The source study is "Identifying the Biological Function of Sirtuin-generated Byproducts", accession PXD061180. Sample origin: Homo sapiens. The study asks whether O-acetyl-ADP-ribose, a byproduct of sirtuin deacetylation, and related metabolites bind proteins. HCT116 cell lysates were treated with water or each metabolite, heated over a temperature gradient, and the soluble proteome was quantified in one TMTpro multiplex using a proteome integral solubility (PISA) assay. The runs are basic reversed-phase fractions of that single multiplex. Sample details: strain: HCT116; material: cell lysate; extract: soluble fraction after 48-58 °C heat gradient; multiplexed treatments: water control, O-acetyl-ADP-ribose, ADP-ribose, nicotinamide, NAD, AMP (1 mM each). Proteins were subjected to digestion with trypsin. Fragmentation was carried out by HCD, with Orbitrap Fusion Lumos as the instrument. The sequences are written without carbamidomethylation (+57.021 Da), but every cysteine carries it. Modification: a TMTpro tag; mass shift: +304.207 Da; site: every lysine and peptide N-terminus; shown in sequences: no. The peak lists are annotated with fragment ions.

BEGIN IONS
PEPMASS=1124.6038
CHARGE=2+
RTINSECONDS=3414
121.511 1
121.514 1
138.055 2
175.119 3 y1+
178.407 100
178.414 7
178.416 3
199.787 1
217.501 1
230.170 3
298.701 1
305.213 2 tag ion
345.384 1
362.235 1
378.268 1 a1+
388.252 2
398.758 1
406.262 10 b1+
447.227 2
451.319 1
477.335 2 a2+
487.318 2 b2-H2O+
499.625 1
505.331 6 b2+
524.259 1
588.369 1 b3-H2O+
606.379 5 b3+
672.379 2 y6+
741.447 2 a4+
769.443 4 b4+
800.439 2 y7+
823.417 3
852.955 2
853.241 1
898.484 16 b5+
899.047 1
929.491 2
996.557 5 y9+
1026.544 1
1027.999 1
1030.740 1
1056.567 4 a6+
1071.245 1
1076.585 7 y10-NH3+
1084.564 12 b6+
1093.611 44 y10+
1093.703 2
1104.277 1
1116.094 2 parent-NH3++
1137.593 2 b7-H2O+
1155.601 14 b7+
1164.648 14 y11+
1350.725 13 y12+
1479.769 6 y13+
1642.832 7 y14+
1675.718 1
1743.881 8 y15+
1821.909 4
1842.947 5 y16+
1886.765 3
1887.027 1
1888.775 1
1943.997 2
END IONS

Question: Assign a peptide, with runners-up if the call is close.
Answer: TVTYEWAPPVQNQALAR, near certain, 99%

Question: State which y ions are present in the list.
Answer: y1, y6, y7, y9, y10, y11, y12, y13, y14, y15 and y16.

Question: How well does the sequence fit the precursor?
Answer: The m/z calculates to 1124.6059, so the error is -1.9 ppm.

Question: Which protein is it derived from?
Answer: Testin (TES, Q9UGI8), residues 108 to 124.